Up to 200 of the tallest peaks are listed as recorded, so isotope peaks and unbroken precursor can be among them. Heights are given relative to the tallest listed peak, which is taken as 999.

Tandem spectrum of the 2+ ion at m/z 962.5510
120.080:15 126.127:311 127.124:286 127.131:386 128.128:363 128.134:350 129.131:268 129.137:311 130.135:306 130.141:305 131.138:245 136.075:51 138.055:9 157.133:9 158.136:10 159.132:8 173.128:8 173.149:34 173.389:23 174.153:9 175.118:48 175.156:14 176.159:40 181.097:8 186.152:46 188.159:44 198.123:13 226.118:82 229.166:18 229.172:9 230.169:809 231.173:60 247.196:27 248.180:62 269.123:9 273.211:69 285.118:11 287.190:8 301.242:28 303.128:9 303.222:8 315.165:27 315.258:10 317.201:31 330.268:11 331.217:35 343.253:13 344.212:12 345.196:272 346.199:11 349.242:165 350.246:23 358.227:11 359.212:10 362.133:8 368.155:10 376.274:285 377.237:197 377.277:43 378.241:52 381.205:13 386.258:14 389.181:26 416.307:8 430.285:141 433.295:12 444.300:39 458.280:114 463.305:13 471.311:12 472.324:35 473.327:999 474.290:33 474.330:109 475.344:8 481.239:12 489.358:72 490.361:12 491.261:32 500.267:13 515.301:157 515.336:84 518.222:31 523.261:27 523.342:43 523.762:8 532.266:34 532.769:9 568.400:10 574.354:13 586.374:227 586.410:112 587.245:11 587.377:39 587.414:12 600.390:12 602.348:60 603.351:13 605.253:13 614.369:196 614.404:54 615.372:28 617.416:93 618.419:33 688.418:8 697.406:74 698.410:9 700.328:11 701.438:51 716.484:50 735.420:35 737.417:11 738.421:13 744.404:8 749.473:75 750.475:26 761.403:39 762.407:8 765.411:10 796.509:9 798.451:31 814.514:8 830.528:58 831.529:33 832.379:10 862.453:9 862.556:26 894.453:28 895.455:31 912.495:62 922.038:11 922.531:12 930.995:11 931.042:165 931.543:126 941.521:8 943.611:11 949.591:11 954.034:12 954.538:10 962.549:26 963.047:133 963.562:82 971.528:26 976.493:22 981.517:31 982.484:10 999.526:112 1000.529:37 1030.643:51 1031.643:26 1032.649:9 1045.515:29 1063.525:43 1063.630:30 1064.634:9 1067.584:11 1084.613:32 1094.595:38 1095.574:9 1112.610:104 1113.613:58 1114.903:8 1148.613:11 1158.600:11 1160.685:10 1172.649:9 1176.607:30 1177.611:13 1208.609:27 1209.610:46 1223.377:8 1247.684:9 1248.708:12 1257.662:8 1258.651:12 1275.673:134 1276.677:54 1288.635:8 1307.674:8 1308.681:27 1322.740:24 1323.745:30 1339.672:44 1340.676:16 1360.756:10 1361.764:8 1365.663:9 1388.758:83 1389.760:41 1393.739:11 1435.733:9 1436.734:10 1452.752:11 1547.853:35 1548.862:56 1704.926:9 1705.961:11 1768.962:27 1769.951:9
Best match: (tmt)-FPQYESLNVQIK(tmt)
Posterior probability: 0.99
Modifications: a TMT 6/10/11-plex tag on the N-terminus and a TMT 6/10/11-plex tag on K12
Monoisotopic mass: 1923.0871 Da
Neutral mass: 1923.087 Da
Annotation: 376.274 -> y1 +K(tmt); 489.358 -> y2 +I; 617.416 -> y3 +Q; 716.484 -> y4 +V; 830.528 -> y5 +N; 943.611 -> y6 +L; 1030.643 -> y7 +S; 1322.740 -> y9 +YE; 1547.853 -> y11 +PQ; 377.237 -> b1 +(tmt)-F; 474.290 -> b2 +P; 602.348 -> b3 +Q; 765.411 -> b4 +Y; 894.453 -> b5 +E; 1208.609 -> b8 +SLN; 1307.674 -> b9 +V; 1435.733 -> b10 +Q; 600.390 -> y3-17; 349.242 -> a1; 574.354 -> a3; 737.417 -> a4; 954.034 -> prec-17^2; 962.549 -> prec^2; 120.080 -> imm F; 136.075 -> imm Y; 230.169 -> whole tag; 126.127 -> reporter; 127.124 -> reporter; 127.131 -> reporter; 128.128 -> reporter; 128.134 -> reporter; 129.131 -> reporter; 129.137 -> reporter; 130.135 -> reporter; 130.141 -> reporter; 131.138 -> reporter; 231.173 -> whole tag 13C; 350.246 -> a1 13C; 377.277 -> y1 13C; 378.241 -> b1 13C; 490.361 -> y2 13C; 603.351 -> b3 13C; 618.419 -> y3 13C; 831.529 -> y5 13C; 895.455 -> b5 13C; 954.538 -> prec-17^2 13C; 1031.643 -> y7 13C; 1032.649 -> y7 13C2; 1323.745 -> y9 13C; 1436.734 -> b10 13C; 1548.862 -> y11 13C
Probably co-isolated: (tmt)-DIGVM(ox)TNSIYIPK(tmt) [z=2] - 458.280 -> b2; 473.327 -> y2; 515.301 -> b3; 586.410 -> y3; 614.369 -> b4; 749.473 -> y4; 761.403 -> b5; 862.453 -> b6; 862.556 -> y5; 949.591 -> y6; 976.493 -> b7; 1063.525 -> b8; 1063.630 -> y7; 1176.607 -> b9; 1339.672 -> b10; 1452.752 -> b11

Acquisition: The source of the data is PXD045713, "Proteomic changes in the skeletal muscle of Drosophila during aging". The sample was prepared from Drosophila melanogaster. Recorded for this sample: run type: fraction series; strain: w1118; material: thorax (skeletal muscle), male; mixed conditions: age 1 week and 8 weeks; fraction: 4. Protease: trypsin. MS instrument: Orbitrap Fusion | fragmentation: HCD.